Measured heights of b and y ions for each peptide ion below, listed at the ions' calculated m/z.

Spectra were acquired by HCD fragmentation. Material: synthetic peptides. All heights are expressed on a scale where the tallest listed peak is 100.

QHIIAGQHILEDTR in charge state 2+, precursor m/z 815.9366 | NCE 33
175.1190 <17> y1
266.1248 <46> b2
276.1666 <100> y2
379.2088 <43> b3
391.1936 <8> y3
492.2929 <5> b4
520.2361 <7> y4
563.3300 <6> b5
570.2938 <7> y10++
620.3515 <10> b6
626.8359 <5> y11++
633.3203 <15> y5
683.3779 <8> y12++
746.4043 <10> y6
751.9073 <8> y13++
883.4632 <17> y7
1011.5218 <8> y8
1068.5432 <48> y9
1139.5803 <65> y10
1252.6644 <67> y11
1365.7485 <44> y12

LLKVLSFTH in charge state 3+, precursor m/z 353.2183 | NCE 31
156.0768 <100> y1
227.1754 <2> b2
257.1244 <43> y2
404.1928 <13> y3
416.2398 <4> y7++
454.3388 <10> b4
491.2249 <23> y4
604.3090 <20> y5
703.3774 <19> y6
831.4723 <3> y7

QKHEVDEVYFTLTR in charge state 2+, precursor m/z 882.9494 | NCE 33
175.1190 <23> y1
257.1608 <12> b2
276.1666 <8> y2
389.2507 <7> y3
394.2197 <6> b3
490.2984 <12> y4
523.2623 <9> b4
622.3307 <7> b5
637.3668 <21> y5
737.3577 <10> b6
754.8726 <74> y12++
800.4301 <43> y6
818.9201 <9> y13++
899.4985 <30> y7
1028.5411 <54> y8
1143.5681 <80> y9
1242.6365 <100> y10
1371.6791 <87> y11
1508.7380 <62> y12

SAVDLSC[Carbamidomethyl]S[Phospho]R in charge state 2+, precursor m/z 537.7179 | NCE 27
159.0764 <53> b2
175.1190 <6> y1
258.1448 <21> b3
351.6357 <3> y5++
373.1718 <22> b4
458.6833 <16> y7++
486.2558 <8> b5
494.2019 <2> y8++
502.1479 <7> y3
589.1800 <53> y4
702.2640 <38> y5
817.2910 <100> y6
916.3594 <34> y7

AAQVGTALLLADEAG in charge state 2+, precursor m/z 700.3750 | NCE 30
143.0815 <16> b2
147.0764 <65> y2
271.1401 <100> b3
276.1190 <10> y3
370.2085 <38> b4
391.1460 <10> y4
427.2299 <10> b5
462.1831 <24> y5
528.2776 <18> b6
575.2672 <22> y6
599.3148 <30> b7
688.3512 <12> y7
712.3988 <77> b8
825.4828 <81> b9
938.5670 <25> b10
1009.6041 <13> b11

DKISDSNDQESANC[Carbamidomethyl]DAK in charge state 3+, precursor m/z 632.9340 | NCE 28
147.1128 <10> y1
218.1499 <12> y2
244.1292 <24> b2
304.1288 <2> y5++
333.1768 <8> y3
357.2133 <20> b3
383.1634 <9> y7++
438.1907 <14> b8++
444.2453 <15> b4
493.2075 <20> y4
502.2200 <10> b9++
511.7140 <6> y9++
559.2722 <18> b5
566.7413 <9> b10++
607.2504 <40> y5
610.2573 <3> b11++
626.2490 <3> y11++
646.3043 <7> b6
678.2875 <44> y6
760.3472 <20> b7
765.3196 <100> y7
875.3741 <15> b8
894.3622 <73> y8
1003.4327 <19> b9
1022.4208 <5> y9
1132.4753 <3> b10

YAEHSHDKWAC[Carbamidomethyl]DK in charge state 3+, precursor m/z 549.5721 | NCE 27
147.1128 <21> y1
235.1077 <46> b2
404.1945 <19> y6++
420.6672 <15> b7++
484.7147 <38> b8++
493.2075 <22> y4
573.7535 <26> y9++
577.7543 <20> b9++
642.2830 <35> y10++
679.2868 <38> y5
706.8042 <100> y11++
742.3228 <97> y12++
750.8017 <21> b12++
807.3818 <18> y6

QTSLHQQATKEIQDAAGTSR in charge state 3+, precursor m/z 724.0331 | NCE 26
420.2201 <25> y4
491.2572 <38> y5
562.2944 <62> y6
588.3044 <12> y11++
626.8177 <38> b11++
674.3468 <25> y13++
677.3213 <62> y7
683.3597 <25> b12++
738.3761 <25> y14++
747.3890 <12> b13++
802.4053 <25> y15++
805.3799 <100> y8
823.4057 <12> b7
870.9348 <50> y16++
918.4639 <38> y9
927.4769 <12> y17++
970.9929 <50> y18++
995.4905 <12> b9
1047.5065 <38> y10

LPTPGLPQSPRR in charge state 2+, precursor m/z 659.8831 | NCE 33
175.1190 <35> y1
211.1441 <22> b2
312.1918 <17> b3
370.7117 <5> y6++
428.2728 <3> y3
466.2660 <4> b5
504.2909 <100> y9++
515.3049 <5> y4
554.8147 <19> y10++
579.3501 <9> b6
603.3411 <51> y11++
740.4162 <30> y6
910.5217 <4> y8
1007.5745 <33> y9
1108.6222 <12> y10
1144.6473 <11> b11

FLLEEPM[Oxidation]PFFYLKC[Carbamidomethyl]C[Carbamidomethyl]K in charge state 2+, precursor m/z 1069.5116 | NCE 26
261.1598 <58> b2
307.1435 <20> y2
374.2438 <25> b3
467.1741 <31> y3
503.2864 <28> b4
595.2690 <42> y4
632.3290 <55> b5
708.3531 <29> y5
753.8508 <86> y11++
818.3721 <11> y12++
871.4164 <25> y6
876.4172 <11> b7
882.8933 <29> y13++
939.4354 <51> y14++
996.4589 <19> b15++
1018.4849 <22> y7
1262.6061 <57> y9
1506.6942 <100> y11
1635.7368 <9> y12

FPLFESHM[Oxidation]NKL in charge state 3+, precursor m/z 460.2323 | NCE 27
132.1019 <13> y1
245.1284 <13> b2
260.1969 <3> y2
358.2125 <6> b3
373.1867 <10> y6++
374.2398 <3> y3
437.7080 <5> y7++
503.2286 <3> b8++
511.2422 <57> y8++
521.2752 <10> y4
567.7842 <71> y9++
616.3106 <100> y10++
624.2975 <2> b10++
658.3341 <5> y5
745.3661 <11> y6
874.4088 <11> y7
1021.4772 <16> y8
1134.5612 <2> y9

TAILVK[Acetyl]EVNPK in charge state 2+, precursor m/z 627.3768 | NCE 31
147.1128 <4> y1
173.0921 <56> b2
244.1656 <31> y2
286.1761 <71> b3
358.2085 <33> y3
378.7162 <7> y6++
428.2504 <16> y7++
457.2769 <19> y4
484.7924 <18> y8++
498.3286 <4> b5
541.3344 <7> y9++
586.3195 <33> y5
668.4341 <2> b6
756.4250 <99> y6
797.4767 <2> b7
855.4935 <100> y7
896.5452 <1> b8
968.5775 <90> y8
1081.6616 <18> y9